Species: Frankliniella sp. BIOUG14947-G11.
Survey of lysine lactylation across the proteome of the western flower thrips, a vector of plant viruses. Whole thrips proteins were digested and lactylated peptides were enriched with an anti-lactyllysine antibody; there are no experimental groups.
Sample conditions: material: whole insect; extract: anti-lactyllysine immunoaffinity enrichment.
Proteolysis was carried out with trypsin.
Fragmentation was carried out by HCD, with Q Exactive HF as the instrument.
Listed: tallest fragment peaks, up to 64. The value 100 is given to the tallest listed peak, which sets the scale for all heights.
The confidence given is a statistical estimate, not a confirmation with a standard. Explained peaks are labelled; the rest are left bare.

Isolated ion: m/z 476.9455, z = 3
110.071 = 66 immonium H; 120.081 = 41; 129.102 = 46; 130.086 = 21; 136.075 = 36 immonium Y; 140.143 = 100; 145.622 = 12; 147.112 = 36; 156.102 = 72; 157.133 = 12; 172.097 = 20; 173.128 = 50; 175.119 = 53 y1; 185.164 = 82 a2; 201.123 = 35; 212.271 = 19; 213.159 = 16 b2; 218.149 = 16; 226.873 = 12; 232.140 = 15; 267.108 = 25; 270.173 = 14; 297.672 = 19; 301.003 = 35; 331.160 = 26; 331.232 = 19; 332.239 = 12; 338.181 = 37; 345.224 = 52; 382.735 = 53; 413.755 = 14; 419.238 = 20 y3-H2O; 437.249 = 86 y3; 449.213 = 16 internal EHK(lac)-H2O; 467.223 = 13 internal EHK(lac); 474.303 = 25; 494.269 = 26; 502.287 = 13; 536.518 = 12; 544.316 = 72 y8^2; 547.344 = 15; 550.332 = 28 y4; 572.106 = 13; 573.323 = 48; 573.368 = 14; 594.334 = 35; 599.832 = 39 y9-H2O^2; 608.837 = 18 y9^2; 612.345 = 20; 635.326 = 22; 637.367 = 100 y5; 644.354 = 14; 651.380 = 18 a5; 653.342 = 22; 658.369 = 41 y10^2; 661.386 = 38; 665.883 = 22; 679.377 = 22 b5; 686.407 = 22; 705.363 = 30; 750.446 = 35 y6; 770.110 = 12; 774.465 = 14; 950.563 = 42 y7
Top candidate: LVEHK(lac)ISLYVR [probable]
Monoisotopic mass: 1427.8136 Da; Error: +0.7 ppm; Matched intensity: 39%; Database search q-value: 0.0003; Source protein: ATP-citrate synthase (LOC113209811, A0A6J1SR61); Location: 369-379; Stretches of unproven order: Y9-V10